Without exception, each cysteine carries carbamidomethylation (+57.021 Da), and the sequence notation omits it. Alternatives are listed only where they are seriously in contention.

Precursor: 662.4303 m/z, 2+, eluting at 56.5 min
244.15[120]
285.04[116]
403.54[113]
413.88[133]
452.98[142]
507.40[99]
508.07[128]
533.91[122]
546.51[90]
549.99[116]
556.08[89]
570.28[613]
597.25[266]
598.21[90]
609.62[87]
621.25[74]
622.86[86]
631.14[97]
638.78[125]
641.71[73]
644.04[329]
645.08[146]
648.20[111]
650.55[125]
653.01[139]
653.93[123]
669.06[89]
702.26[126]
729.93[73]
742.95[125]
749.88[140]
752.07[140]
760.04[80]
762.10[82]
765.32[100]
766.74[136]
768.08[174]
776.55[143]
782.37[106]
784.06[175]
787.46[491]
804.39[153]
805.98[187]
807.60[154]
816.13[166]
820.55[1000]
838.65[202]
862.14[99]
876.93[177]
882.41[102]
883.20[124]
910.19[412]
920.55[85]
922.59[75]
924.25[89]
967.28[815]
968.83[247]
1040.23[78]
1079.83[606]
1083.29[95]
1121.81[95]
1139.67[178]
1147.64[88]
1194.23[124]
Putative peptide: ALPLIIFAAGLPK (probable, 95%)
Chemical formula: C66H110N14O14
Mass error: +10.2 ppm
Share of listed intensity explained: 24%
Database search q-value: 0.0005
Protein match: Cdc6-like AAA superfamily ATPase (C8U37_10230, A0A2T5IQ28)
Residues: 200-212
Species: Trichococcus patagoniensis
Stretches of unproven order: A1-L2, P3-I5, L11-K13
Marked peaks: y4 = 413.88 | b5 = 508.07 | y6 = 556.08 | y11++ = 570.28 | b6 = 621.25 | precursor-H2O++ = 653.01 | b7 = 768.08 | y8 = 816.13 | b9 = 910.19 | b10 = 967.28

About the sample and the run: The sample comes from Trichococcus patagoniensis. Recorded for this sample: strain: DSM 18806T; material: cells; treatment: growth at 0 °C; extract: French press lysate, in-gel tryptic digest; fraction: gel slice c. For digestion, trypsin was used. Instrument = LTQ Orbitrap; fragmentation = CID. Fragment m/z values are accurate only to about 0.5.